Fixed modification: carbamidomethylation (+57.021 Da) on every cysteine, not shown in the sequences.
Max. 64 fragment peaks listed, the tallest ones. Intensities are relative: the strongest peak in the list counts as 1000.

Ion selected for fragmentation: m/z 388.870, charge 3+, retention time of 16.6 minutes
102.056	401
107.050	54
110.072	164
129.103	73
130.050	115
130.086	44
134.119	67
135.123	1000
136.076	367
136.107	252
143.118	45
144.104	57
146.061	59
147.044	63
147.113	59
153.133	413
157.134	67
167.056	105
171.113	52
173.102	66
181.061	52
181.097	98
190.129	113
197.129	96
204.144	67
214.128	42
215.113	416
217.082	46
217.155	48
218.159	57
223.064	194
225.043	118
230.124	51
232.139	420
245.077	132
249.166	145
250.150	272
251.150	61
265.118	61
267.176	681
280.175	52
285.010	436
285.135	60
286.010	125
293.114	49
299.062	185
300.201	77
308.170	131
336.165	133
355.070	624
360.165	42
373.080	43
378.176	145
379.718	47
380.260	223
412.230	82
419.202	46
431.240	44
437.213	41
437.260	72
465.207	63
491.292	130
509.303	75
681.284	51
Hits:
1. NK(+6)YEDEINK(+6) (almost certain)
PTMs: a heavy SILAC label on K2 and a heavy SILAC label on K9
Chemical formula: C37[13C]12H77N13O19
Calculated monoisotopic mass: 1163.5861 Da
Share of listed intensity explained: 46%
Bond coverage: 6 of 8
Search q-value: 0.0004
Order not fixed by the main ion series: N1-K2, E4-D5
Marked peaks:
- y1 +K(+6), 153.13
- y2 +N, 267.18
- y3 +I, 380.26
- y4 +E, 509.30
- b2 +NK(+6), 249.17
- b3 +Y, 412.23
- y1-H2O, 135.12
- y1-NH3, 136.11
- y2-NH3, 250.15
- y4-H2O, 491.29
- b2-NH3, 232.14
- immonium E, 102.06
- immonium Y, 136.08

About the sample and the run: The material is from Mus musculus. The study measures protein turnover and expression of intestinal epithelial cell proteins in mice by in vivo stable isotope labelling over time. Five intestinal segments are compared, and germ-free mice are compared with conventionally raised mice. The sample: treatment: germ-free. The peptides come from proteins digested with trypsin. Fragment ions were generated by HCD.